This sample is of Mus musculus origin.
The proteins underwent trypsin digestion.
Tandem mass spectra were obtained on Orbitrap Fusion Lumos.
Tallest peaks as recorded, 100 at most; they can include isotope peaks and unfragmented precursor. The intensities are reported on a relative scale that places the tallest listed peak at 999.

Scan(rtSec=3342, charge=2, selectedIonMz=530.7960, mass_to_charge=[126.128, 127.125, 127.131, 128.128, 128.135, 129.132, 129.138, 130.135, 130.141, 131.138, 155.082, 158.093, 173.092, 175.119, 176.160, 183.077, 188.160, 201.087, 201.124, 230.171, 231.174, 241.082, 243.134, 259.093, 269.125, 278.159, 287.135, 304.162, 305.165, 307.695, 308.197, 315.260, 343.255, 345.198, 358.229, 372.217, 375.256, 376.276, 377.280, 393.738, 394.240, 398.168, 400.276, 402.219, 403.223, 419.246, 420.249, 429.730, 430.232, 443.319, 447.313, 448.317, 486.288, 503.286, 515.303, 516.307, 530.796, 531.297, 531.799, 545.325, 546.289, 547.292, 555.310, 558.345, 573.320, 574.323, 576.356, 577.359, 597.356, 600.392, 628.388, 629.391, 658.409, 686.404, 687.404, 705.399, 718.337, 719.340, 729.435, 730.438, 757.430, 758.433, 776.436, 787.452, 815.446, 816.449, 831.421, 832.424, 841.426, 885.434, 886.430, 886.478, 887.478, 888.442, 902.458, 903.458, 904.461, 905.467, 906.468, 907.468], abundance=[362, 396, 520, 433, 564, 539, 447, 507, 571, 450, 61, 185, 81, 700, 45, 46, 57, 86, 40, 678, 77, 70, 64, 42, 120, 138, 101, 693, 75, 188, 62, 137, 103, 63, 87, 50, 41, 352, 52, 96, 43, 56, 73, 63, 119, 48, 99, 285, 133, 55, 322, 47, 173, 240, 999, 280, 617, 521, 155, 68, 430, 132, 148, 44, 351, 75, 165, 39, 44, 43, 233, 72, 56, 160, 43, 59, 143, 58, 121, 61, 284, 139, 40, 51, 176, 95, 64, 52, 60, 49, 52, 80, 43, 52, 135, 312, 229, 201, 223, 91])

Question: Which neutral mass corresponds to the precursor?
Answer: The value is 1059.577 Da, the product of (m/z − 1.00728) and 2.

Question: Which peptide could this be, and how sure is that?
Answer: [TMT6plex]-IGDIEER
Confidence in the match: secure

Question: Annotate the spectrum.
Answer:
* 126.128 = tag reporter
* 127.125 = tag reporter
* 127.131 = tag reporter
* 128.128 = tag reporter
* 128.135 = tag reporter
* 129.132 = tag reporter
* 129.138 = tag reporter
* 130.135 = tag reporter
* 130.141 = tag reporter
* 131.138 = tag reporter
* 158.093 = y1-NH3
* 175.119 = y1
* 230.171 = whole tag
* 231.174 = whole tag isotope
* 287.135 = y2-NH3
* 304.162 = y2
* 305.165 = y2 isotope
* 315.260 = a1
* 343.255 = b1
* 400.276 = b2
* 515.303 = b3
* 516.307 = b3 isotope
* 530.796 = precursor(2+)
* 531.297 = precursor(2+) isotope
* 531.799 = precursor(2+) 2nd isotope
* 546.289 = y4
* 547.292 = y4 isotope
* 600.392 = a4
* 628.388 = b4
* 629.391 = b4 isotope
* 718.337 = y6
* 719.340 = y6 isotope
* 729.435 = a5
* 730.438 = a5 isotope
* 757.430 = b5
* 758.433 = b5 isotope
* 886.478 = b6
* 887.478 = b6 isotope
Likely co-fragmented peptide: [TMT6plex]-QQSLEAEEAK[TMT6plex]/3 at m/z 530.96, with y1 376.276, y2 447.313, b2 486.288, b3 573.320, y3 576.356, b4 686.404, y4 705.399, y5 776.436, b5 815.446